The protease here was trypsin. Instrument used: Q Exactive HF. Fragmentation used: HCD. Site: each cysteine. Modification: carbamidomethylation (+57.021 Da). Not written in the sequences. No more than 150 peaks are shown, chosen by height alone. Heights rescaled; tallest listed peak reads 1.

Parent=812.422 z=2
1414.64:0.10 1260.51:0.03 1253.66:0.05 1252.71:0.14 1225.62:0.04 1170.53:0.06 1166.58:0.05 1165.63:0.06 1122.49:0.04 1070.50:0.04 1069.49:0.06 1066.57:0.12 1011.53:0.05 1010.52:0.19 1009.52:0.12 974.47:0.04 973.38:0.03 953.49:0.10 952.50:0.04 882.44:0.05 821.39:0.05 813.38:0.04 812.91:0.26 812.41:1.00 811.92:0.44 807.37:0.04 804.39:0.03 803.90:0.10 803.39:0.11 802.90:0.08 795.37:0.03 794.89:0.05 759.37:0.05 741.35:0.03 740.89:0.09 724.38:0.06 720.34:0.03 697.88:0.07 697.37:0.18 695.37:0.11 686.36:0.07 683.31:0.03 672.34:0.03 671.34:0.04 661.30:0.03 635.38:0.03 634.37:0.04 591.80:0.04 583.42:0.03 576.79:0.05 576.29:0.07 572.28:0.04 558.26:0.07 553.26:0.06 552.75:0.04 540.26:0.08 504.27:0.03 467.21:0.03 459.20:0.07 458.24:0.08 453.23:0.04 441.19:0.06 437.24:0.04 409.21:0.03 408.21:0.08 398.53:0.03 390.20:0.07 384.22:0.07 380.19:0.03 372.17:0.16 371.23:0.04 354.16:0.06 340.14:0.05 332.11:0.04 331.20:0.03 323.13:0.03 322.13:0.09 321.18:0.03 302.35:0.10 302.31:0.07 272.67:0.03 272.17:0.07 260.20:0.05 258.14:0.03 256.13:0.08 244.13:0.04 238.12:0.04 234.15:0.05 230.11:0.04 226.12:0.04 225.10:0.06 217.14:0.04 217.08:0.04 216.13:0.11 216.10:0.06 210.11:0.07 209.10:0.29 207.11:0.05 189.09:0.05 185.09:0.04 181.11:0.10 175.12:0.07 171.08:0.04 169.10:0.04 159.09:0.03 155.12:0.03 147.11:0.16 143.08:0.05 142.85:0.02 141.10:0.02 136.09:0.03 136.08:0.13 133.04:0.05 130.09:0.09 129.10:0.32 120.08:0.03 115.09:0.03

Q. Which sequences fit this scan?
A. AYHSVIASYKDEIK, very strong

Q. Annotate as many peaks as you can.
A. {"147.11": "y_1+", "260.20": "y_2+", "504.27": "y_4+", "882.44": "y_7+", "953.49": "y_8+", "1066.57": "y_9+", "1165.63": "y_10+", "695.37": "y_12++", "372.17": "b_3+", "459.20": "b_4+", "558.26": "b_5+", "671.34": "b_6+", "129.10": "y_1-H2O+", "130.09": "y_1-NH3+", "371.23": "y_3-H2O+", "686.36": "y_12-H2O++", "354.16": "b_3-H2O+", "441.19": "b_4-H2O+", "540.26": "b_5-H2O+", "724.38": "b_7-H2O+", "974.47": "b_9-H2O+", "207.11": "a_2+", "136.08": "imm Y", "672.34": "b_6+ iso1"}

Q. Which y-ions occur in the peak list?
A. y1, y2, y4, y7, y8, y9, y10 and y12.